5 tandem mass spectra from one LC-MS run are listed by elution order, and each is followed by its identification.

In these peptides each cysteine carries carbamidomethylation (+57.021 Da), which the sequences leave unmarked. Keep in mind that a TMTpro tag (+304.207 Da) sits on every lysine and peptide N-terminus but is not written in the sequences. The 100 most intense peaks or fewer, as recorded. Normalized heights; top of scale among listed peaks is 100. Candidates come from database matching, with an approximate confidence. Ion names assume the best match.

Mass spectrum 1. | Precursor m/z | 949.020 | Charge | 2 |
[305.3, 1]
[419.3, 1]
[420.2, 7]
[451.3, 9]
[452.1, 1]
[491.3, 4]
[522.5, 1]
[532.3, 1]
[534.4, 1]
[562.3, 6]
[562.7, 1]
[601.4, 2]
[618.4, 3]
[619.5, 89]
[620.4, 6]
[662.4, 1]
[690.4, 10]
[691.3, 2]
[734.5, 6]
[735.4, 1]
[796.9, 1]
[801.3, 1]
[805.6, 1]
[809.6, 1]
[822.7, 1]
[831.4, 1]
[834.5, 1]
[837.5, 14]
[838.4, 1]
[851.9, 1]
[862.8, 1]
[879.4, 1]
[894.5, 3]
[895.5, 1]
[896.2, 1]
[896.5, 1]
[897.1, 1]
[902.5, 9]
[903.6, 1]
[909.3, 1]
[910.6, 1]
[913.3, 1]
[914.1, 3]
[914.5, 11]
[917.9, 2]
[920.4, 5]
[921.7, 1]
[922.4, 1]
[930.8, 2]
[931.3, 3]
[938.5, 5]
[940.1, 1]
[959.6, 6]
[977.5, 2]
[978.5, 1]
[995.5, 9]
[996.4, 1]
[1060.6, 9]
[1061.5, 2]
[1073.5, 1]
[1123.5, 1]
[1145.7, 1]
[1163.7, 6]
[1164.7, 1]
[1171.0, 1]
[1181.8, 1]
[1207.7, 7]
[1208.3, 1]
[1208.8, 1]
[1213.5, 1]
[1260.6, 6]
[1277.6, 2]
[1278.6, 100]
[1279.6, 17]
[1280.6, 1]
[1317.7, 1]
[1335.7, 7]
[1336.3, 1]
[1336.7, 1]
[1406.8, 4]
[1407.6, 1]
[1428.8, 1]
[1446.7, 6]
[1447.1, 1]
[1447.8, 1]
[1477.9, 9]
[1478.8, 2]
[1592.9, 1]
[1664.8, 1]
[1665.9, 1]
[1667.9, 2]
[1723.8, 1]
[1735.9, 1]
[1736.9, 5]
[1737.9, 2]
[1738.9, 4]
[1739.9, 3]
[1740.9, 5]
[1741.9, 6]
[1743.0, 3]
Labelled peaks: y10+ or b11+ (1278.6), y3+ (619.5), b6+ (837.5), b5+ (690.4), b8+ (995.5), y1+ (451.3), y6+ (902.5), y13+ (1477.9), y8+ (1060.6), y9+ (1207.7), y11+ (1335.7), b1+ (420.2), y7+ (959.6), b10+ (1163.7), y4+ (734.5), b3+ (562.3), y3+ isotope (620.4), b13+ (1446.7), b7-H2O+ (920.4), b7+ (938.5), b2+ (491.3), y12+ (1406.8), b5+ isotope (691.3), y8+ isotope (1061.5), y13+ isotope (1478.8), y6+ isotope (903.6), b10+ isotope (1164.7), b8+ isotope (996.4), b6+ isotope (838.4), y4+ isotope (735.4)
Match: DAAGAFTGPADPAK
Probability correct: 99%
Chemical formula: C72[13C]14H135N17[15N]4O26; Order not fixed by the main ion series: G4-A5, P9-A10, P12-A13

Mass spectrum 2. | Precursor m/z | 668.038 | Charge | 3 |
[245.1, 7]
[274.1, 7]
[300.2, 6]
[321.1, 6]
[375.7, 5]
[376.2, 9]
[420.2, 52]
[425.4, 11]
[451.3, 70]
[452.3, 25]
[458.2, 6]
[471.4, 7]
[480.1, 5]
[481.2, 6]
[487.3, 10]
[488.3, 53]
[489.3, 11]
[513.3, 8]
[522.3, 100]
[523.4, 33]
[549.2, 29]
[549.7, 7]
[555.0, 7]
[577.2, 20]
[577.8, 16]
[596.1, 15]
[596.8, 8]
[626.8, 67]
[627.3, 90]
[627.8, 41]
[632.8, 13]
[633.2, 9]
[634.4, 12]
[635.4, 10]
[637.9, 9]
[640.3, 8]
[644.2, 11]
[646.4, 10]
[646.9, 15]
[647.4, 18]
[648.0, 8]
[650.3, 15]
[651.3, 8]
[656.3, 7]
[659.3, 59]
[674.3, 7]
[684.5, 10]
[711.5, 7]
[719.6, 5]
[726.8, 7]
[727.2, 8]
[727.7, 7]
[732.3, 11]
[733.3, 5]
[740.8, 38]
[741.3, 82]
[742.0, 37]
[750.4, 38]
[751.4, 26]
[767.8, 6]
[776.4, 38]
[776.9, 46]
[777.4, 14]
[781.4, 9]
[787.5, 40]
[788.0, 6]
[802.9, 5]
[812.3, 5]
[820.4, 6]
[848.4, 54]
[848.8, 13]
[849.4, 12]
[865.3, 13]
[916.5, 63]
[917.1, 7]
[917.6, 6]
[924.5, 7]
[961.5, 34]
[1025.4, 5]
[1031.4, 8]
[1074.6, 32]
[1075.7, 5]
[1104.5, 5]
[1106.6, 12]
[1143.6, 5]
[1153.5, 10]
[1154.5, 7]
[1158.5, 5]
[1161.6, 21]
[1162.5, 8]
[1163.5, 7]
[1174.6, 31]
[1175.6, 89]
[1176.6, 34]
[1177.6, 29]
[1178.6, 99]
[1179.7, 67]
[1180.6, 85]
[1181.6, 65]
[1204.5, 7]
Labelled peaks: y2+ (522.3), b10++ (741.3), y1+ (451.3), b8++ (626.8), y4+ (750.4), b11++ (776.4), y2+ isotope (523.4), y1+ isotope (452.3), b7++ (577.2), b3-H2O+ (634.4), y7+ (1106.6), y5++ (425.4), b7+ (1153.5), b9++ (684.5), b4+ (781.4), b1+ (376.2), b6++ (513.3), b7+ isotope (1154.5), b6+ (1025.4), y4++ (375.7)
Match: ALYEDEQVDLAK
Probability correct: 90%
Chemical formula: C77[13C]14H146N16[15N]4O29; Order not fixed by the main ion series: L2-E4

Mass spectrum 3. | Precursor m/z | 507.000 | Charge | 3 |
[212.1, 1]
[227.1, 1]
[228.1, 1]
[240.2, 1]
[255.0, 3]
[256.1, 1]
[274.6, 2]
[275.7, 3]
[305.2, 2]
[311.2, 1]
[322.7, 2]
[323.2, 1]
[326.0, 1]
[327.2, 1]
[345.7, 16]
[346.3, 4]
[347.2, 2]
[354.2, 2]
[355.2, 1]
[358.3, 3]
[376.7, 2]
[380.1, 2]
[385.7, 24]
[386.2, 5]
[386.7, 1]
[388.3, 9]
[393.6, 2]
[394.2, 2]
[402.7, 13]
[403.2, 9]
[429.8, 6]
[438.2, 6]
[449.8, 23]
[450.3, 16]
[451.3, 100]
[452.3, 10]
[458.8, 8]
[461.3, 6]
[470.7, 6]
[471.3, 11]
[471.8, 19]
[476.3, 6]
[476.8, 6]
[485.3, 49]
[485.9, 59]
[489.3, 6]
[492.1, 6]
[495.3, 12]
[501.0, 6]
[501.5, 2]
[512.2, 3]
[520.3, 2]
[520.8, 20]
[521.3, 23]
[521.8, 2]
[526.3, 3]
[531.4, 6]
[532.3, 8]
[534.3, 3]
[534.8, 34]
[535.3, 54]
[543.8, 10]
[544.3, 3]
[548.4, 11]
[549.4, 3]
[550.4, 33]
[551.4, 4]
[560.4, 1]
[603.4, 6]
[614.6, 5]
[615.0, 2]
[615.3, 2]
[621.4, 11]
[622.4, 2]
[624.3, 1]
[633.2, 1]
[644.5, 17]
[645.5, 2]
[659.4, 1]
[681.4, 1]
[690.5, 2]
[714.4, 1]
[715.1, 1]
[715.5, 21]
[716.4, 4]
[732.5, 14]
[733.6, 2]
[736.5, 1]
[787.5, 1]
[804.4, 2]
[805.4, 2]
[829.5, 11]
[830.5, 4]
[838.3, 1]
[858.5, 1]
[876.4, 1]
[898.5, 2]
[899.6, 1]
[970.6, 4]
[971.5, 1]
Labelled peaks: y1+ (451.3), b7++ (534.8), y3-NH3+ (644.5), y2+ (548.4), y1+ isotope (452.3), y4++ (388.3), b2+ (532.3), y2-NH3+ (531.4), y2+ isotope (549.4)
Match: NIIVNIPK
Probability correct: 99%
Chemical formula: C58[13C]14H125N13[15N]4O17; Order not fixed by the main ion series: N1-I2, I3-V4, N5-I6

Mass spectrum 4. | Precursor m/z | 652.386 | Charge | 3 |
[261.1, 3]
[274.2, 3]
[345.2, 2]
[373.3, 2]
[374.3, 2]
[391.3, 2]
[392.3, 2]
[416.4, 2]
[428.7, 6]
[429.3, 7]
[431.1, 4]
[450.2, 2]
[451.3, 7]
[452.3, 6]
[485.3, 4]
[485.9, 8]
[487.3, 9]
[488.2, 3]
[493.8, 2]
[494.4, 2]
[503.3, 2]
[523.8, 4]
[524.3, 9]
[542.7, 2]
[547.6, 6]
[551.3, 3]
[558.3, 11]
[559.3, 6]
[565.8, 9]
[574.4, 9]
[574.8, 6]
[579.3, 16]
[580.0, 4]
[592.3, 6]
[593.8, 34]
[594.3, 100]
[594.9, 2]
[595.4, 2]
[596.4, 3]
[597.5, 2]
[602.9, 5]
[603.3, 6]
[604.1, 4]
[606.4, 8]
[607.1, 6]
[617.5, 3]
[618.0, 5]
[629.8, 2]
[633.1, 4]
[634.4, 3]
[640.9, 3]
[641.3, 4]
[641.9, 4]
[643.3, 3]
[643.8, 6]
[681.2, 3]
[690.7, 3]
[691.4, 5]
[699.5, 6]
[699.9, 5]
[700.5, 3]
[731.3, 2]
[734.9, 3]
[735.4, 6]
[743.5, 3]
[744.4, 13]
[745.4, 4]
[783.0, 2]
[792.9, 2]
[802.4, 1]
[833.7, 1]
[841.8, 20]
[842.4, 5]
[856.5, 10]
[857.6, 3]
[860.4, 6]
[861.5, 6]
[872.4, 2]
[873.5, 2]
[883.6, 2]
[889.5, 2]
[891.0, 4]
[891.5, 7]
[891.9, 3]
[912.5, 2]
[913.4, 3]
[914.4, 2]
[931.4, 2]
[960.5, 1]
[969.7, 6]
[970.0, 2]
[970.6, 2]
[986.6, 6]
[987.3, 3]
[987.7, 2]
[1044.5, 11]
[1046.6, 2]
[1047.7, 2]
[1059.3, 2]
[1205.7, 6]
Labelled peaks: b12++ (841.8), y6+ (744.4), y5+ (558.3), b5+ (856.5), y4+ (487.3), y8+ (986.6), b6+ (969.7), y6+ isotope (745.4), b5+ isotope (857.6), y2+ (274.2), b4+ (743.5), y4+ isotope (488.2), y8++ (493.8), a1+ (392.3), y7+ (872.4)
Match: DLPLLINQWANVVR
Probability correct: 90%
Chemical formula: C84[13C]7H148N22[15N]2O23; Order not fixed by the main ion series: D1-L4, N11-V12, V13-R14

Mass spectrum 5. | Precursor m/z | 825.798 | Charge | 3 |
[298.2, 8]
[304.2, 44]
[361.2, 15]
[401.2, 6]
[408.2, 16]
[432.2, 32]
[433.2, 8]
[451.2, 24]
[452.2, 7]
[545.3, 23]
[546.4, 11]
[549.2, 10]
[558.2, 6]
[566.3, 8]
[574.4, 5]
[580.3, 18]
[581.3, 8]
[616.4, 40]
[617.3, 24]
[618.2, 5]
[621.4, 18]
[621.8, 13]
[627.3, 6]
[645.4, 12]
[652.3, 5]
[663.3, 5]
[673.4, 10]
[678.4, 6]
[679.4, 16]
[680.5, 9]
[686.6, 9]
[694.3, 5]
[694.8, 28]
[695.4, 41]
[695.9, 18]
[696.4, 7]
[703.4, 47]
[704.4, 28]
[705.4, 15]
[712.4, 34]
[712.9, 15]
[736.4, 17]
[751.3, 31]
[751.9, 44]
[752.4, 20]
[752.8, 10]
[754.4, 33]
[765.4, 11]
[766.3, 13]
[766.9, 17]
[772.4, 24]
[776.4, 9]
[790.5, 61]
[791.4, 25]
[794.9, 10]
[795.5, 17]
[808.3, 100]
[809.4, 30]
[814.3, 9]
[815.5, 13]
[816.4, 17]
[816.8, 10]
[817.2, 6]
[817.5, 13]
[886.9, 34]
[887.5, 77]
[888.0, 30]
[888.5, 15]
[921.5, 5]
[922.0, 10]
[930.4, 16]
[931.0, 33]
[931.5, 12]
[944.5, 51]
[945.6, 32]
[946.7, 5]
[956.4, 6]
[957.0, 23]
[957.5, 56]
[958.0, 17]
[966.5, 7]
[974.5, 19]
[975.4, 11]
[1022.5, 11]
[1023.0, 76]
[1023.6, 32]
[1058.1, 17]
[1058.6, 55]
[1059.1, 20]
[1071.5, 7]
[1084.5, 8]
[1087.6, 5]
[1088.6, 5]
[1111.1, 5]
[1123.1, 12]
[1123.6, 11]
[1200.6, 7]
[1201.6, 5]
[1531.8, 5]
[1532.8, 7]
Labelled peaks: y9+ (887.5), b18++ (1023.0), y10-NH3+ or b17-H2O++ (957.5), b19++ (1058.6), b7+ (944.5), y7+ (703.4), b12++ (751.9), b11++ (695.4), y6+ (616.4), b15++ (886.9), b16++ (931.0), b7+ isotope (945.6), y4+ (432.2), y7+ isotope (704.4), y5+ (545.3), y10+ (974.5), y8+ (816.4), y15++ (766.9), y3+ (361.2), b6+ (815.5), a4+ (645.4), y10+ isotope (975.4), b13++ (794.9), b4+ (673.4), y4+ isotope (433.2), b16-H2O++ (921.5), b3+ (574.4), y11+ (1087.6), y15+ (1531.8)
Match: AVVVAAEPAEFLSALSALAEGR
Probability correct: 99%
Chemical formula: C105[13C]7H184N26[15N]2O34; Order not fixed by the main ion series: A1-V3, P8-F11, E20-R22

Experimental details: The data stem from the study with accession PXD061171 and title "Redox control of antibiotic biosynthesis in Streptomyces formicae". This sample is of Streptomyces formicae origin. Sample details: material: whole-cell biomass; medium: SFM agar; time: 5 days growth. Digestion: trypsin. Note that the data were acquired on Orbitrap Eclipse with CID fragmentation. Expect fragment mass errors of up to 0.5 m/z.